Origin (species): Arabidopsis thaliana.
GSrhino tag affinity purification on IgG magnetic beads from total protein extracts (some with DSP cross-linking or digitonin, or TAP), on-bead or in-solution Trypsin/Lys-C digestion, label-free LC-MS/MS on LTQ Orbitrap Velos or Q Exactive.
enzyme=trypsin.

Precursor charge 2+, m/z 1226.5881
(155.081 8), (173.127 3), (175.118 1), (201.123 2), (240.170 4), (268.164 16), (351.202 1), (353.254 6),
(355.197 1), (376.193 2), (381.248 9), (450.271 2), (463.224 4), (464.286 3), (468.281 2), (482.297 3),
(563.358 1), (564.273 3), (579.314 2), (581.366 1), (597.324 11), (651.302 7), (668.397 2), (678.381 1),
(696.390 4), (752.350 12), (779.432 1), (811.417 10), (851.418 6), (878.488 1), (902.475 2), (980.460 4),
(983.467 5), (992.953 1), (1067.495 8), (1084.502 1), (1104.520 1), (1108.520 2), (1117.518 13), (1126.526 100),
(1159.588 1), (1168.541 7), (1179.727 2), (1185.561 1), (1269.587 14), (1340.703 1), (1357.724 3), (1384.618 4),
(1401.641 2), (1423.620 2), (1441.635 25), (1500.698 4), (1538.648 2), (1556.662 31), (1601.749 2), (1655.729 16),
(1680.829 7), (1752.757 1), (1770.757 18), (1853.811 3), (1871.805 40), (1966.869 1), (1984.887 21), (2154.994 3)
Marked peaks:
1126.526  y23++
1871.805  y19
1556.662  y16
1441.635  y15
1984.887  y20
1770.757  y18
268.164  PGI internal
1655.729  y17
1269.587  y13
1117.518  y23-H2O++
752.350  y8
597.324  PGIITD internal
381.248  PGII internal
155.081  PG internal
1067.495  y11
1168.541  y12
651.302  y7
851.418  y9
1384.618  y14
463.224  y5
980.460  y10
564.273  y6
482.297  PGIIT internal
173.127  a2
2154.994  y22
468.281  b5
376.193  y4
450.271  b5-H2O
1423.620  y15-H2O
1601.749  b16
1538.648  y16-H2O
201.123  b2
1966.869  y20-H2O
878.488  b9-H2O
563.358  b6-H2O
1752.757  y18-H2O
175.118  y1
992.953  y20++
355.197  b4
581.366  b6
779.432  b8-H2O
Peptide candidates: {"TVPGIITDVDGDTTSEVTSTSGGSR": 0.99}
Modified residues: none | Elemental formula: C99H166N28O44 | Calculated mass: 2451.1613 Da | Error: +0.2 ppm | Explained intensity: 86% | Cleavages seen: 21 of 24 | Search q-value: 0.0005